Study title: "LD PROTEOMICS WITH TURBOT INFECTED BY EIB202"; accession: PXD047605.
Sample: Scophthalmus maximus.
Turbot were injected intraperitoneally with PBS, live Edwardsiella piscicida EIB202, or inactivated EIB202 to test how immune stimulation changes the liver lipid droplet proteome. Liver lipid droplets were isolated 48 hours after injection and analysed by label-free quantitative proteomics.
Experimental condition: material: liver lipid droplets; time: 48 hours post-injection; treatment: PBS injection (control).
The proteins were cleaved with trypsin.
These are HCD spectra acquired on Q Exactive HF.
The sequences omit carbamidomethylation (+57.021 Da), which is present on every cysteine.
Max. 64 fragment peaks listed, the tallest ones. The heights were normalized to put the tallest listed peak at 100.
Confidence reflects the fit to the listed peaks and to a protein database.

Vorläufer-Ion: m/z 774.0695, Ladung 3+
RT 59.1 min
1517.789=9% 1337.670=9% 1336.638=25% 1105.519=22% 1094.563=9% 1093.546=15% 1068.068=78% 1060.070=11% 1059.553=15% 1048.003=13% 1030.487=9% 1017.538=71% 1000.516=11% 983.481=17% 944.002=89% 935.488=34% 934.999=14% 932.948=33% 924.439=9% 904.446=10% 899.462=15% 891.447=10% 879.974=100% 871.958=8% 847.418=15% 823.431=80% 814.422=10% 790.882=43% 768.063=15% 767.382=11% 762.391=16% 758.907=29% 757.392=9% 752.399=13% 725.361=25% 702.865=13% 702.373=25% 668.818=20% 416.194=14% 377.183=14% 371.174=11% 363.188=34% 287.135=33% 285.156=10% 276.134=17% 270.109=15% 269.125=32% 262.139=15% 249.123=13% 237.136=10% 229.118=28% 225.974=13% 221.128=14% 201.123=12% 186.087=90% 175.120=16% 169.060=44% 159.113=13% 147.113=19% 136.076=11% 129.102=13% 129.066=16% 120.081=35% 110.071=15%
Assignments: 147.113 (y1); 262.139 (y2); 363.188 (y3); 702.373 (y12^2); 758.907 (y13^2); 823.431 (y14^2); 879.974 (y15^2); 944.002 (y16^2); 1017.538 (y17^2); 1068.068 (y18^2); 186.087 (b2); 287.135 (b3); 129.102 (y1-H2O); 814.422 (y14-H2O^2); 934.999 (y16-H2O^2); 935.488 (y16-NH3^2); 1059.553 (y18-NH3^2); 169.060 (b2-NH3); 269.125 (b3-H2O); 270.109 (b3-NH3); 416.194 (b4-H2O); 899.462 (b8-H2O); 768.063 (precursor-H2O^3); 201.123 (internal-VT); 221.128 (internal-TF-CO); 249.123 (internal-TF); 276.134 (internal-FQ); 285.156 (internal-NAV); 377.183 (internal-QTF); 120.081 (imm F)
Candidates, best first: {"GQTFQIELELNRPFNAVTDK": "near certain, 99%"}
Modified residues: none
Elemental formula: C103H162N28O33
Mass error: +0.3 ppm
Matched intensity: 66%
Bonds covered: 10 of 19
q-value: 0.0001
Measured neutral mass: 2319.187 Da
Order not shown by the fragments: G1-Q2, E9-V17